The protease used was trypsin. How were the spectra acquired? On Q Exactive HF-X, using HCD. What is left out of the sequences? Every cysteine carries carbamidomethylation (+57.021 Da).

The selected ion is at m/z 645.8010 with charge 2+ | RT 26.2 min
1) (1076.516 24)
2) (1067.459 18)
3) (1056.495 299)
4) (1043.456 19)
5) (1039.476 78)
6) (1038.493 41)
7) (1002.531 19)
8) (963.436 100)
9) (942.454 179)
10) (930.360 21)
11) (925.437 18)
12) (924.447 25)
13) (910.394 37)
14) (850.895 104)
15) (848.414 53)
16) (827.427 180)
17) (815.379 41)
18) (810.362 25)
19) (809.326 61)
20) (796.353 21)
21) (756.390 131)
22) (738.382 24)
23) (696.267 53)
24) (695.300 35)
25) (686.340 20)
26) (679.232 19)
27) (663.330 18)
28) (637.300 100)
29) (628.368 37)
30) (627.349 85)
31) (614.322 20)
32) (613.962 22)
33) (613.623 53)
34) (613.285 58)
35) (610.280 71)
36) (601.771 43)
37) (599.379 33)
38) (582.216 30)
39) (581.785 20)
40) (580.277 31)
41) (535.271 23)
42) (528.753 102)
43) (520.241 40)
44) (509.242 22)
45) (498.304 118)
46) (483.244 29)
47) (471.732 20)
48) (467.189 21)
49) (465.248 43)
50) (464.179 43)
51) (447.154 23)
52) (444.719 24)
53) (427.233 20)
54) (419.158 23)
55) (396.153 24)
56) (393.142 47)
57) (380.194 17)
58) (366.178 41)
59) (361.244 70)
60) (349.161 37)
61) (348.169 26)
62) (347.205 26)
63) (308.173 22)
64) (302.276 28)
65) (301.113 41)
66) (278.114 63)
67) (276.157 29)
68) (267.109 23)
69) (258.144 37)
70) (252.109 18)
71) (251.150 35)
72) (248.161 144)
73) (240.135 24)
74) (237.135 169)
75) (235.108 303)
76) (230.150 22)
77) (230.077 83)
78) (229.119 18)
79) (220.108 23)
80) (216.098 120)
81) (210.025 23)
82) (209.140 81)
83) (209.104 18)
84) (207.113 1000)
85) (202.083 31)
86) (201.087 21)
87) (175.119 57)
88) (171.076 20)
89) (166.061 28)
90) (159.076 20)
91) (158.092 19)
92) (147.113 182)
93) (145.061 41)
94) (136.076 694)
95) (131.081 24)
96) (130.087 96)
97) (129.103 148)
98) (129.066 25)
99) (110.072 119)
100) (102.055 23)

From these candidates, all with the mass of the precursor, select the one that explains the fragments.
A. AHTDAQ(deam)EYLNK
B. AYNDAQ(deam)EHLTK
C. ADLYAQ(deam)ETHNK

B
Totals of matched b and y ions: 3 for A, 15 for B and 2 for C.

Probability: 0.99
Assignments:
- 147.113: y_1
- 248.161: y_2
- 361.244: y_3
- 498.304: y_4
- 627.349: y_5
- 756.390: y_6
- 827.427: y_7
- 942.454: y_8
- 471.732: y_8++
- 1056.495: y_9
- 528.753: y_9++
- 610.280: y_10++
- 235.108: b_2
- 464.179: b_4
- 930.360: b_8
- 129.103: y_1-H2O
- 130.087: y_1-NH3
- 230.150: y_2-H2O
- 738.382: y_6-H2O
- 924.447: y_8-H2O
- 1038.493: y_9-H2O
- 1039.476: y_9-NH3
- 520.241: y_9-NH3++
- 601.771: y_10-NH3++
- 447.154: b_4-NH3
- 207.113: a_2
- 201.087: int(AQ(deam))
- 202.083: int(ND-CO)
- 230.077: int(ND)
- 251.150: int(HL)
- 267.109: int(EH)
- 278.114: int(YN)
- 301.113: int(NDA)
- 380.194: int(EHL)
- 393.142: int(YND)
- 396.153: int(Q(deam)EH)
- 467.189: int(AQ(deam)EH)
- 102.055: E immonium
- 110.072: H immonium
- 136.076: Y immonium